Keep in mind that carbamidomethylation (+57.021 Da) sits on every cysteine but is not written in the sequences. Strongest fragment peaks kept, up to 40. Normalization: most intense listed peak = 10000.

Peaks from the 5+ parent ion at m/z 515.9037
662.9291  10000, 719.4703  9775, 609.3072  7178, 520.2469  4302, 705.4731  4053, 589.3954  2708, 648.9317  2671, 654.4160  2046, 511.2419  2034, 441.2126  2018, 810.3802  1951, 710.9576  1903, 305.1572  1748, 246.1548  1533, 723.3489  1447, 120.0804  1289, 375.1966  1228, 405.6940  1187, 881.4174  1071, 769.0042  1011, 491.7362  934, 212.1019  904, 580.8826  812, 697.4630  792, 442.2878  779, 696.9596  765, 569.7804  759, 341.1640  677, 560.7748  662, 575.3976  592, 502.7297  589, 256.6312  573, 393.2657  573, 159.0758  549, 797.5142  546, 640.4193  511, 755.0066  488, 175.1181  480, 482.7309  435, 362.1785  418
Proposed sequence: KVRGLQLRLLFLVGTASNPHEAR [secure]
Modified residues: none
Error: -1.9 ppm
Share of listed intensity explained: 85%
Backbone bonds with an ion: 13 of 22
Protein match: N-acetyllactosaminide beta-1,3-N-acetylglucosaminyltransferase 3 (B3GNT3, Q9Y2A9)
Location: 135-157
Residues whose order the peaks leave open: K1-L10
Fragment assignments: imm F = 120.08, GT internal = 159.08, y(1)+ = 175.12, NP internal = 212.10, y(2)+ = 246.15, y(4)++ = 256.63, y(5)++ = 305.16, y(6)++ = 362.18, y(3)+ = 375.20, b(10)+++ = 393.27, y(7)++ = 405.69, y(8)++ = 441.21, b(11)+++ = 442.29, y(9)-H2O++ = 482.73, y(9)++ = 491.74, y(10)-H2O++ = 511.24, y(10)++ = 520.25, y(11)-H2O++ = 560.77, y(11)++ = 569.78, b(10)-NH3++ = 580.88, b(10)++ = 589.40, y(5)+ = 609.31, b(11)-NH3++ = 654.42, b(11)++ = 662.93, b(12)-NH3++ = 710.96, b(12)++ = 719.47, y(6)+ = 723.35, b(13)++ = 769.00, b(14)++ = 797.51, y(7)+ = 810.38, y(8)+ = 881.42

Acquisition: In terms of species, the sample is from Homo sapiens. Proteins were cut into peptides with trypsin. The method of fragmentation was HCD.